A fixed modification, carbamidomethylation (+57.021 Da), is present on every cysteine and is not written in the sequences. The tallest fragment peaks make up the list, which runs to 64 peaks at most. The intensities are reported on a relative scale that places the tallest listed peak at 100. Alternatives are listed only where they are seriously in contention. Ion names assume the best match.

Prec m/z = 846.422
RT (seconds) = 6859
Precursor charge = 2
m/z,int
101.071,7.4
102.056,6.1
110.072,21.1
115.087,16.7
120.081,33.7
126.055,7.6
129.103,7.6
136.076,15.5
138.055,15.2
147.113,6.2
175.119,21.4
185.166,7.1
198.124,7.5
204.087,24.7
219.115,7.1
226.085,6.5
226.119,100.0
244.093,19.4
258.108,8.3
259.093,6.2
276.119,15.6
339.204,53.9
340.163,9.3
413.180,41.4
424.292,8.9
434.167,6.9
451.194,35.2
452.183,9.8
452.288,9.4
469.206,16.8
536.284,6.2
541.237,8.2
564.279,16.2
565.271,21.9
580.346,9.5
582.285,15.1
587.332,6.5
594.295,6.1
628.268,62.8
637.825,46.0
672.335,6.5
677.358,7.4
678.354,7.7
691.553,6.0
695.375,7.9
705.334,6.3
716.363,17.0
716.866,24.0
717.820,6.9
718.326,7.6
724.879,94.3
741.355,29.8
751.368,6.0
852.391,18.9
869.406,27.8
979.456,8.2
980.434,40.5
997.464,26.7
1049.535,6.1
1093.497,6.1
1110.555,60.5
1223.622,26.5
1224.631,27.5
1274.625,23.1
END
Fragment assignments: y2 +QE (276.12) | y3 +H (413.18) | y4 +Q (541.24) | y5 +S (628.27) | y6 +I (741.36) | y7 +Q (869.41) | y8 +Q (997.46) | y9 +L (1110.56) | y10 +L (1223.62) | y12^2 +PQ (724.88) | b2 +EN (244.09) | b4 +PQ (469.21) | b5 +L (582.29) | b6 +L (695.38) | y2-18 (258.11) | y2-17 (259.09) | y7-17 (852.39) | y8-18 (979.46) | y8-17 (980.43) | y12-17^2 (716.36) | b2-18 (226.09) | b4-18 (451.19) | b4-17 (452.18) | b5-18 (564.28) | b5-17 (565.27) | b6-18 (677.36) | b6-17 (678.35) | a1 (102.06) | internal PQ-28 (198.12) | internal PQ (226.12) | internal PQL (339.20) | internal NPQ (340.16) | internal PQLL (452.29) | internal PQLLQ (580.35) | immonium Q (101.07) | immonium H (110.07) | y12-17^2 iso1 (716.87) | y10 iso1 (1224.63)
Ranked matches:
1. ENPQLLQQISQHQE, 99%
Modified residues: none
Molecular formula: C71H114N22O26
Monoisotopic mass: 1690.8275 Da
Protein: UV excision repair protein RAD23 homolog B (RAD23B, P54727)
Position in protein: 309-322
Taxon: Homo sapiens
Measured neutral mass: 1690.829 Da

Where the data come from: This sample is of Homo sapiens origin. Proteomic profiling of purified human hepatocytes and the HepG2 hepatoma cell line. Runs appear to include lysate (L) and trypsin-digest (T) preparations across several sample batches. Sample details: method: Q Exactive, LC-MS/MS. Spectra were acquired by HCD fragmentation.